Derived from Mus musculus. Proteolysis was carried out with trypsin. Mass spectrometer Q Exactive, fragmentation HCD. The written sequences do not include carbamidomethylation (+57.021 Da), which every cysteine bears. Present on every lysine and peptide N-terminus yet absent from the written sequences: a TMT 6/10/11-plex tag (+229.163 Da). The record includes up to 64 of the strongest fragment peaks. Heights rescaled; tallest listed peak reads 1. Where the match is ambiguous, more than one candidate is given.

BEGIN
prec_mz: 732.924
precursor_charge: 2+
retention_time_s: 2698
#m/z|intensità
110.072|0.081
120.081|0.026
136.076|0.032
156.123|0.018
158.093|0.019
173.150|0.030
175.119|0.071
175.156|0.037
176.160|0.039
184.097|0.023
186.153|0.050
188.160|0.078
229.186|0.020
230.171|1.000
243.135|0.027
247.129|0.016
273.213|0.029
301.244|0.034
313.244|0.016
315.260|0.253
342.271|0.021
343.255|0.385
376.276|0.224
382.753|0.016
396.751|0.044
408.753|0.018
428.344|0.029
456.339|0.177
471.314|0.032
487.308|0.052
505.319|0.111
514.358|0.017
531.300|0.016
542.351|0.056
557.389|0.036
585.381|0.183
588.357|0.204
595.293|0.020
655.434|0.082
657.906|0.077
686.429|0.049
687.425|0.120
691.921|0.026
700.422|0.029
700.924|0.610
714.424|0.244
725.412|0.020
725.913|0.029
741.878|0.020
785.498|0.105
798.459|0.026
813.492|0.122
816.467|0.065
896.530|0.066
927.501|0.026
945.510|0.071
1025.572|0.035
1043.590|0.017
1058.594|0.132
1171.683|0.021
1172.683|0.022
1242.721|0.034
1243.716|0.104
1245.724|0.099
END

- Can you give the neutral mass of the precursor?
  First m/z − 1.00728, then × 2: 1463.833 Da.

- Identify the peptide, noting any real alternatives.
  ILEEVM(+15.99)EK
Confidence: 99%

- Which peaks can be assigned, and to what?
  * 230.171 = cleaved tag
* 700.924 = prec-CH4SO++
* 343.255 = b1
* 315.260 = a1
* 714.424 = b4
* 376.276 = y1
* 588.357 = y3-CH4SO
* 585.381 = b3
* 456.339 = b2
* 1058.594 = y7-CH4SO
* 813.492 = b5
* 687.425 = y4-CH4SO
* 505.319 = y2
* 785.498 = a5
* 945.510 = y6-CH4SO
* 896.530 = b6-CH4SO
* 816.467 = y5-CH4SO
* 487.308 = y2-H2O
* 686.429 = a4
* 557.389 = a3
* 1025.572 = b7-CH4SO
* 428.344 = a2

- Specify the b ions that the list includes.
  b1, b2, b3, b4 and b5.